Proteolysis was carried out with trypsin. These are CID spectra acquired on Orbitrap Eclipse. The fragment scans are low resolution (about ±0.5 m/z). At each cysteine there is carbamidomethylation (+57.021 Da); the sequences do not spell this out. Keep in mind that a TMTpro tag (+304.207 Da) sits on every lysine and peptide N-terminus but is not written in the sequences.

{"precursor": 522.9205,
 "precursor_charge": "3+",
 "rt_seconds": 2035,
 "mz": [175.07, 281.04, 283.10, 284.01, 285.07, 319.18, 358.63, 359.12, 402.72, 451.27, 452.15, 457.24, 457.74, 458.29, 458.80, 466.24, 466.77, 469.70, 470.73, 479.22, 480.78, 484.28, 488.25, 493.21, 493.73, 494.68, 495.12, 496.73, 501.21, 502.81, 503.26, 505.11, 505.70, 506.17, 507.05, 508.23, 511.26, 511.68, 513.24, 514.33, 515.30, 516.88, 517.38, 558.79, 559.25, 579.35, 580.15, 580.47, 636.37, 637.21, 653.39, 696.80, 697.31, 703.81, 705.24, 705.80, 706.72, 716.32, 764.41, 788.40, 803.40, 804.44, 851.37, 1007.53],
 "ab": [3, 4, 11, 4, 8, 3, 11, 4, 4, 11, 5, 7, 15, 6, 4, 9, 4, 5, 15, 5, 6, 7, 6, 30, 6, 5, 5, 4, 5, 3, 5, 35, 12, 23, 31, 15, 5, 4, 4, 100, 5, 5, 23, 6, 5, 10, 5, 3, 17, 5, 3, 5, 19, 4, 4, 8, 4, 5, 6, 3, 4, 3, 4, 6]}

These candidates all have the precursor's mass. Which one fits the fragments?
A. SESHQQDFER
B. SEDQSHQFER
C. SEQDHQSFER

Answer: B
In terms of matched b and y ions, the counts are 6 for A, 13 for B and 7 for C.

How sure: 99%
Identified fragments:
493.21  a2
517.38  p-18^3+
697.31  b9^2+
636.37  b3
451.27  y3
358.63  y5^2+
579.35  y4
466.24  y7^2+
558.79  b7^2+
764.41  b4
637.21  b3 M+1
716.32  y5
580.15  y4 M+1
452.15  y3 M+1
803.40  y6
851.37  b5
175.07  y1